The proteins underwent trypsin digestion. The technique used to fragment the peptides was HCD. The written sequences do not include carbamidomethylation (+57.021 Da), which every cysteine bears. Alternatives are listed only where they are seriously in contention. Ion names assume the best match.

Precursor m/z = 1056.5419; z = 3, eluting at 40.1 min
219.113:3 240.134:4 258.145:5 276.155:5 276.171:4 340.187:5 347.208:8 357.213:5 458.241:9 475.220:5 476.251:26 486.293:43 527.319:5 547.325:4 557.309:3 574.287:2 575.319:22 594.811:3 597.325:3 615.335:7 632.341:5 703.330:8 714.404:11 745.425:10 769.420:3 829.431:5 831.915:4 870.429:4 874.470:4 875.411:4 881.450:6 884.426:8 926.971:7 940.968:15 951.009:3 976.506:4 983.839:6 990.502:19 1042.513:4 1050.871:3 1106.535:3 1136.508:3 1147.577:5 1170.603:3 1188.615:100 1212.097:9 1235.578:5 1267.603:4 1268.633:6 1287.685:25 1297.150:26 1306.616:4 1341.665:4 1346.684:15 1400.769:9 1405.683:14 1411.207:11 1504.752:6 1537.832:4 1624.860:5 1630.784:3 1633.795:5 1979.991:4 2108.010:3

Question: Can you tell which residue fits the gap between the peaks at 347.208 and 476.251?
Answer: Observed 129.043, residue mass 129.043, matched to glutamate (E).

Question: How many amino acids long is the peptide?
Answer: Residue count: 27.

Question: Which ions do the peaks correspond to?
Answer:
- y2, 276.16
- y4, 486.29
- y5, 615.34
- y6, 714.40
- y7, 829.43
- y10, 1188.62
- y10++, 594.81
- y11, 1287.69
- y12, 1400.77
- y13, 1537.83
- y13++, 769.42
- y14, 1624.86
- y16++, 951.01
- y19++, 1147.58
- y20++, 1212.10
- y21++, 1268.63
- y22++, 1297.15
- y23++, 1346.68
- y24++, 1411.21
- y25+++, 983.84
- b2, 219.11
- b3, 347.21
- b4, 476.25
- b5, 575.32
- b6, 632.34
- b7, 745.43
- b8, 874.47
- b11, 1267.60
- b14, 1630.78
- b15++, 884.43
- b16++, 940.97
- b17, 1979.99
- b17++, 990.50
- b23++, 1341.67
- y2-H2O, 258.15
- y5-H2O, 597.33
- y10-H2O, 1170.60
- b4-H2O, 458.24
- b5-H2O, 557.31
- a5, 547.33
- p-NH3+++, 1050.87
- internal-FK, 276.17
- internal-EPL, 340.19
- internal-KEV, 357.21
- internal-PVYD, 475.22
- internal-PVYDV, 574.29
- internal-PVYDVE, 703.33

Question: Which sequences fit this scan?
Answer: AFKEVGIEFMDLYSHLVPVYDVEPLEK
P(correct): 0.99